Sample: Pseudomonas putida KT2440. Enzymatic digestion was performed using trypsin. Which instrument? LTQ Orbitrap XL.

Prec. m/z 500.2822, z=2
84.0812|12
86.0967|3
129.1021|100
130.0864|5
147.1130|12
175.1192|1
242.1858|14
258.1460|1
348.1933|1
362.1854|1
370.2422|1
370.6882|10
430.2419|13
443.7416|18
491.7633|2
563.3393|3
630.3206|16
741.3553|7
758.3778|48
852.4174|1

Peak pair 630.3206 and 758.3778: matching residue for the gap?
The spacing comes out at 128.0572. That corresponds to glutamine (Q), residue mass 128.0586.

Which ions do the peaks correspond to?
175.12 → y1+ +R
430.24 → y4+ +PSA
630.32 → y6+ +EA
758.38 → y7+ +Q
443.74 → y8++ +K
242.19 → b2+ +LK
370.24 → b3+ +Q
741.36 → y7-NH3+
370.69 → y7-H2O++
491.76 → parent-NH3++
84.08 → imm(K-NH3)
86.10 → imm(L/I)

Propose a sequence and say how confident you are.
- LKQEAPSAR	confident

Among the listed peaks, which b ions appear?
b2 and b3.